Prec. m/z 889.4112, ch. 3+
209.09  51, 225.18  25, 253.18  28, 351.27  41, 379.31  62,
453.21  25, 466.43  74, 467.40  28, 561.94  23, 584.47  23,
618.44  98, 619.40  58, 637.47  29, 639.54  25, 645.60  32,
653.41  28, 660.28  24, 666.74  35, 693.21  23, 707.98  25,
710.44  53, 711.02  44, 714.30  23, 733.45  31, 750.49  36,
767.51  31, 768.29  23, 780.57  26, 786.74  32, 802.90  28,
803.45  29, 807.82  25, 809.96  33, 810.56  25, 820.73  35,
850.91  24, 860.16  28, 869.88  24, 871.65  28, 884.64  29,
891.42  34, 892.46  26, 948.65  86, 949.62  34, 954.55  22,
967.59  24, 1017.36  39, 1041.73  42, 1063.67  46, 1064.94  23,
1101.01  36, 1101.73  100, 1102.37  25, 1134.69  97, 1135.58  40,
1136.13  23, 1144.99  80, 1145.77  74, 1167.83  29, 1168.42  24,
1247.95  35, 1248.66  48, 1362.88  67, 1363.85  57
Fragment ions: y6+ 618.44; y7+ +D 733.45; y9+ +SQ 948.65; y10+ +D 1063.67; y11+ +A 1134.69; y12+ +L 1247.95; y13+ +D 1362.88; y14++ +H 750.49; y18++ 1017.36; y20++ +PA 1101.01; y21++ +S 1144.99; y23++ +AH 1248.66; b4+ 379.31; b5+ +S 466.43; b8+ +PAW 820.73; b11+ +FEA 1167.83; b11++ 584.47; b13++ +HD 710.44; b16++ +LAD 860.16; b18+++ +SQ 645.60; b9+ or b18++ 967.59; b5+ 13C 467.40; y9+ 13C 949.62; y11+ 13C 1135.58; y13+ 13C 1363.85
Assignment: GIAHSPAWFEAHDLADSQDGASIDR (confidence 0.99)
Chemical formula: C115H168N34O40; Monoisotopic mass: 2665.2157 Da; Matched intensity: 49%; Bonds covered: 13 of 24; Observed mass: 2665.212 Da; Specificity: one end was not made by the enzyme; Order not shown by the fragments: G1-I2, A3-H4, P6-A7, F9-A11, S17-Q18, G20-R25

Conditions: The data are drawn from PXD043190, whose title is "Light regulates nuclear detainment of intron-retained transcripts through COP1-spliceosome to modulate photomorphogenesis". Source species: Arabidopsis thaliana. Sample details: genotype: DCS4 overexpression (Flag tag); treatment: immunoprecipitation bait DCS4 (Flag tag). For digestion, trypsin was used. Spectra were recorded on Orbitrap Fusion using HCD fragmentation. The fragment scans are low resolution (about ±0.5 m/z).